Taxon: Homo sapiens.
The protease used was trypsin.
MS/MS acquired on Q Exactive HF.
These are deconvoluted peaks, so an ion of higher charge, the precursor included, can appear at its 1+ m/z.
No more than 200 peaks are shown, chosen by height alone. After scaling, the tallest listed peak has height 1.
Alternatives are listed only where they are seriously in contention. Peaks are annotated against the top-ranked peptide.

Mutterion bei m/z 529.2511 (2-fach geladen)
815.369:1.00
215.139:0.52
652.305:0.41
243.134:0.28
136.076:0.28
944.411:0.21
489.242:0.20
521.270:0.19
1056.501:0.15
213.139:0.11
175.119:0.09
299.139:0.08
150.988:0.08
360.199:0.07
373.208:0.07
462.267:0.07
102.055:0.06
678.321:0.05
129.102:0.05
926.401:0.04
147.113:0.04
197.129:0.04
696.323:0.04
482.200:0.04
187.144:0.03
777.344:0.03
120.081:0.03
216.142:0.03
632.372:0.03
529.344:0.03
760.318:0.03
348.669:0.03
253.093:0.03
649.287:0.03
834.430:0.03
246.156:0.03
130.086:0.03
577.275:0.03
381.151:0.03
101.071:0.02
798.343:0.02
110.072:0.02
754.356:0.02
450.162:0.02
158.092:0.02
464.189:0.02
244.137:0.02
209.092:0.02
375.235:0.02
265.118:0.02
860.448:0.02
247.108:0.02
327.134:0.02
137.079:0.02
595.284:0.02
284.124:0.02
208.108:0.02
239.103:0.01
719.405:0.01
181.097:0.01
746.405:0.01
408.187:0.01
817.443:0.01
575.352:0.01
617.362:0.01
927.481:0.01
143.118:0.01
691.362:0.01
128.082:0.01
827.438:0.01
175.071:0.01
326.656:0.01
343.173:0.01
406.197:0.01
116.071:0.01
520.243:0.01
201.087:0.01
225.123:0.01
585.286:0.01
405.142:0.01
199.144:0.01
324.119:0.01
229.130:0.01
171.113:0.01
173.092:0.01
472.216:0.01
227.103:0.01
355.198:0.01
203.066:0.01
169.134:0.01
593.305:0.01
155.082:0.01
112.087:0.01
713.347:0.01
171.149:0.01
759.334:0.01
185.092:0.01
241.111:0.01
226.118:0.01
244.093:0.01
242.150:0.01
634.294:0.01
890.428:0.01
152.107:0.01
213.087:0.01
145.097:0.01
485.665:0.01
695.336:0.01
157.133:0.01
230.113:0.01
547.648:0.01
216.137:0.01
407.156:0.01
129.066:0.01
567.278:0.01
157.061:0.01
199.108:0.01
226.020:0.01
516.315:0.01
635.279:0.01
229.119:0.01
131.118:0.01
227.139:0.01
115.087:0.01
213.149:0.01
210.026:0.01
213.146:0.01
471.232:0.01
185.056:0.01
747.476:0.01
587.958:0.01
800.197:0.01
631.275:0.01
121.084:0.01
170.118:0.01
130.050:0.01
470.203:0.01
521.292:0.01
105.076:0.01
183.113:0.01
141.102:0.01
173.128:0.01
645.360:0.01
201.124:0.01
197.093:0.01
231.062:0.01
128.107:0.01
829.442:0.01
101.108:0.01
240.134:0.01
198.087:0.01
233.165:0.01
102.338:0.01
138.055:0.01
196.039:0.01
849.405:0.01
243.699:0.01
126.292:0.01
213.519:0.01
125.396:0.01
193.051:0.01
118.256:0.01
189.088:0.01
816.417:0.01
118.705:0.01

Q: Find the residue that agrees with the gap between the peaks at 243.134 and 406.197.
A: The observed gap, 163.063, agrees with the residue mass of tyrosine (Y), 163.063.

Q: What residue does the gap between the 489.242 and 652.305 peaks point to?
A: The spacing of 163.063 matches tyrosine (Y), whose residue mass is 163.063.

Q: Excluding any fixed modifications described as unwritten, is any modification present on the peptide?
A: Nope.

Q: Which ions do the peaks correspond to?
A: 175.119 y1 +R, 246.156 y2 +A, 360.199 y3 +N, 489.242 y4 +E, 652.305 y5 +Y, 326.656 y5++, 815.369 y6 +Y, 408.187 y6++, 944.411 y7 +E, 243.134 b2 +LE, 406.197 b3 +Y, 158.092 y1-NH3, 229.130 y2-NH3, 343.173 y3-NH3, 471.232 y4-H2O, 472.216 y4-NH3, 634.294 y5-H2O, 635.279 y5-NH3, 798.343 y6-NH3, 926.401 y7-H2O, 225.123 b2-H2O, 215.139 a2, 520.243 p-H2O++, 244.093 internal EN, 299.139 internal YY-CO, 327.134 internal YY, 407.156 internal YEN, 102.055 immonium E, 112.087 immonium R-NH3, 136.076 immonium Y, 137.079 immonium Y iso1, 216.142 a2 iso1, 244.137 b2 iso1

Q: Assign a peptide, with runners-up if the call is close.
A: LEYYENAR (0.99)

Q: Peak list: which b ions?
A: b2 and b3.

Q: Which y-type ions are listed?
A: y1, y2, y3, y4, y5, y6 and y7.

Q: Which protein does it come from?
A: Insulin receptor substrate 4 (IRS4, O14654), residues 109 to 116.

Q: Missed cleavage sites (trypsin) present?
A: Missed cleavages: none.